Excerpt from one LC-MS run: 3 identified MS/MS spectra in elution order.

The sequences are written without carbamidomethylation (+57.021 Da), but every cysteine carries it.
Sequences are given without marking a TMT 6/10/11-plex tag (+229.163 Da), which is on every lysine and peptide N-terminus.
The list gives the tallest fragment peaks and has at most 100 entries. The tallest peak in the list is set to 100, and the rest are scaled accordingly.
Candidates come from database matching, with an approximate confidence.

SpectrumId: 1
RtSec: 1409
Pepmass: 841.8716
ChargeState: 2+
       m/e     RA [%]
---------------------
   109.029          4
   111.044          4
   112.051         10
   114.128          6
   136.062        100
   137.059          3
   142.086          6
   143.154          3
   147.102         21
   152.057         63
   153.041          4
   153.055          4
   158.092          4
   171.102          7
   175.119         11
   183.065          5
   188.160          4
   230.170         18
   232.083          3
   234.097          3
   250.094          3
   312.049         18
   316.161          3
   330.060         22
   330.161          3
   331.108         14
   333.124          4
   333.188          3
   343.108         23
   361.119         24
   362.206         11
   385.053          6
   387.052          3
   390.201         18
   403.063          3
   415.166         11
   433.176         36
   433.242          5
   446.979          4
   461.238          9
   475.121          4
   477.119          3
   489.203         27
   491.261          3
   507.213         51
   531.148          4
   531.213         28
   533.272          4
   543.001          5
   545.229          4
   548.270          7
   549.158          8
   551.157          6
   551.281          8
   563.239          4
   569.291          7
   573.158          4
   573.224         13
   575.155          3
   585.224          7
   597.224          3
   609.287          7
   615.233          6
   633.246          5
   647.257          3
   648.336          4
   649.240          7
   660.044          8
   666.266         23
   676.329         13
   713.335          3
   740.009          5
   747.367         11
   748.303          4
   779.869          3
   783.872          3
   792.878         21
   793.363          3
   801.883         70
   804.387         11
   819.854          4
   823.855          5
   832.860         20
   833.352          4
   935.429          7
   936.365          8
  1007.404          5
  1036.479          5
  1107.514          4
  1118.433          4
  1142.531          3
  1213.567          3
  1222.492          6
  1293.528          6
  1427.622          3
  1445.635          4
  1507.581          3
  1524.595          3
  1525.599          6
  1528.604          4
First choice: CASQAGMTAY(ph)GTR
Confidence: high
Labelled peaks: 158.092 -> y1-NH3, 175.119 -> y1, 230.170 -> tag ion, 316.161 -> y3-NH3, 333.188 -> y3, 362.206 -> a1, 390.201 -> b1, 433.242 -> a2, 461.238 -> b2, 548.270 -> b3, 647.257 -> y5, 648.336 -> a4, 676.329 -> b4, 747.367 -> b5, 748.303 -> y6, 792.878 -> precursor-H3PO4++, 804.387 -> b6, 832.860 -> precursor-H2O++, 833.352 -> precursor-NH3++, 935.429 -> b7, 936.365 -> y8, 1007.404 -> y9, 1036.479 -> b8, 1107.514 -> b9, 1118.433 -> y10-NH3, 1222.492 -> y11, 1293.528 -> y12

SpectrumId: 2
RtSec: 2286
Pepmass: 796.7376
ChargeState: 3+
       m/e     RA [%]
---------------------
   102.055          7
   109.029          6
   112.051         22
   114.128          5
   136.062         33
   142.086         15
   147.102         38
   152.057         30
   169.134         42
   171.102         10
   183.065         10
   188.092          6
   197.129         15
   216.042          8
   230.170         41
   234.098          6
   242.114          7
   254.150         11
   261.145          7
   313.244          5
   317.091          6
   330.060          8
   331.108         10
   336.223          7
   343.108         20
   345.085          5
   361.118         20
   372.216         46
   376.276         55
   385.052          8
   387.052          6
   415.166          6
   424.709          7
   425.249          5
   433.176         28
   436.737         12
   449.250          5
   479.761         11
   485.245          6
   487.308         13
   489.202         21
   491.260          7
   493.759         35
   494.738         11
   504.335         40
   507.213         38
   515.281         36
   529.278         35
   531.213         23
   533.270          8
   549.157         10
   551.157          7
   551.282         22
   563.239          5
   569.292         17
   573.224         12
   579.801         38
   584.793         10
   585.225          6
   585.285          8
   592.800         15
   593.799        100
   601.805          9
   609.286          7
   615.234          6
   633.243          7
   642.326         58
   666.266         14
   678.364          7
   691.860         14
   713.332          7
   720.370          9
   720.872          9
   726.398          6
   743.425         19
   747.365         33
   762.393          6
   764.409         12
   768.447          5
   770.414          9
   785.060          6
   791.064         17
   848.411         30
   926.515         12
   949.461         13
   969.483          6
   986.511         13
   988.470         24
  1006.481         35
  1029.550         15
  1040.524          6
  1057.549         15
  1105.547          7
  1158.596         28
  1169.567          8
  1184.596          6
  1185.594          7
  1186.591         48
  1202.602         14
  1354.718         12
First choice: LREDENAEPVGTTY(ph)QK
Confidence: high
Labelled peaks: 102.055 -> imm. E, 169.134 -> internal PV-CO, 197.129 -> internal PV, 216.042 -> imm. Y(ph), 230.170 -> tag ion, 254.150 -> internal PVG, 317.091 -> internal TY(ph)-CO, 345.085 -> internal TY(ph), 372.216 -> b4++, 376.276 -> y1, 424.709 -> y4++, 436.737 -> b5++, 485.245 -> b6-NH3++, 487.308 -> y2-NH3, 493.759 -> b6++, 494.738 -> y6-H2O++, 504.335 -> y2, 529.278 -> b7++, 584.793 -> b8-H2O++, 585.285 -> b8-NH3++, 592.800 -> y8-H2O++, 593.799 -> b8++, 601.805 -> y8++, 642.326 -> b9++, 691.860 -> b10++, 720.370 -> b11++, 720.872 -> b11++ M+1, 726.398 -> b4-NH3, 743.425 -> b4, 747.365 -> y3, 791.064 -> precursor-NH3+++, 848.411 -> y4, 949.461 -> y5, 969.483 -> b6-NH3, 986.511 -> b6, 988.470 -> y6-H2O, 1006.481 -> y6, 1029.550 -> a7, 1040.524 -> b7-NH3, 1057.549 -> b7, 1105.547 -> y7, 1158.596 -> a8, 1169.567 -> b8-NH3, 1184.596 -> y8-H2O, 1185.594 -> y8-H2O M+1, 1186.591 -> b8, 1202.602 -> y8

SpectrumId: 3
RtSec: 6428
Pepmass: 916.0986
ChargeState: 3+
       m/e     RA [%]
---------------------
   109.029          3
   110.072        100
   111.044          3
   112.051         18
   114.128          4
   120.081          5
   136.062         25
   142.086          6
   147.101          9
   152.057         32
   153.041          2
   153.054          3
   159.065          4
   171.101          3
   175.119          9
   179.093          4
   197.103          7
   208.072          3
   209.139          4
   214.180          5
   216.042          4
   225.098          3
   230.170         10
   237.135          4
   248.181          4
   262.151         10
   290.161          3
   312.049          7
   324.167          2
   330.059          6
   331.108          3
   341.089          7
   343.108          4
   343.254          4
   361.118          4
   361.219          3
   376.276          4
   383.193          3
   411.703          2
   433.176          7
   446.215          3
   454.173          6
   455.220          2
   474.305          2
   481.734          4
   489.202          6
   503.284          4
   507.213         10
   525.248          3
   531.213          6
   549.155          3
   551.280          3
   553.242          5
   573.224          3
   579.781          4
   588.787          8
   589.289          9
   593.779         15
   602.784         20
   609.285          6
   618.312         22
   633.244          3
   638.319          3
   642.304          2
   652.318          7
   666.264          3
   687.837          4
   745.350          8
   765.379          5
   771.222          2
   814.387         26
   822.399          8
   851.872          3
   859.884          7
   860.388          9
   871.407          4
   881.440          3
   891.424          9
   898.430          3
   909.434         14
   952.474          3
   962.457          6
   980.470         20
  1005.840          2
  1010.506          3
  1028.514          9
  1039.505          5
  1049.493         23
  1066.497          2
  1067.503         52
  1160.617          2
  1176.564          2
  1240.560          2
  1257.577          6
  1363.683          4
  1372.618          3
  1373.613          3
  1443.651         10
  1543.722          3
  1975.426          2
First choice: LCDFGSASHVADNDITPY(ph)LVSR
Confidence: high
Labelled peaks: 110.072 -> imm. H, 120.081 -> imm. F, 175.119 -> y1, 197.103 -> internal SH-CO, 209.139 -> internal HV-CO, 216.042 -> imm. Y(ph), 225.098 -> internal SH, 230.170 -> tag ion, 237.135 -> internal HV, 262.151 -> y2, 324.167 -> internal SHV, 341.089 -> internal PY(ph), 343.254 -> b1, 361.219 -> y3, 454.173 -> internal PY(ph)L, 474.305 -> y4, 503.284 -> b2, 553.242 -> internal PY(ph)LV, 593.779 -> b9-H2O++, 602.784 -> b9++, 618.312 -> b3, 652.318 -> b10++, 687.837 -> b11++, 745.350 -> b12++, 765.379 -> b4, 814.387 -> y6, 822.399 -> b5, 859.884 -> b14++, 860.388 -> b14++ M+1, 881.440 -> a6, 891.424 -> b6-H2O, 909.434 -> b6, 952.474 -> a7, 962.457 -> b7-H2O, 980.470 -> b7, 1010.506 -> y8-H2O, 1028.514 -> y8, 1039.505 -> a8, 1049.493 -> b8-H2O, 1067.503 -> b8, 1240.560 -> y10-NH3, 1257.577 -> y10, 1372.618 -> y11, 1373.613 -> y11 M+1, 1443.651 -> y12

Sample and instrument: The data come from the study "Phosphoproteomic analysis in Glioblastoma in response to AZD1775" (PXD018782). The sample originates from Homo sapiens. Enzymatic digestion was performed using trypsin. Method used for fragmentation: HCD.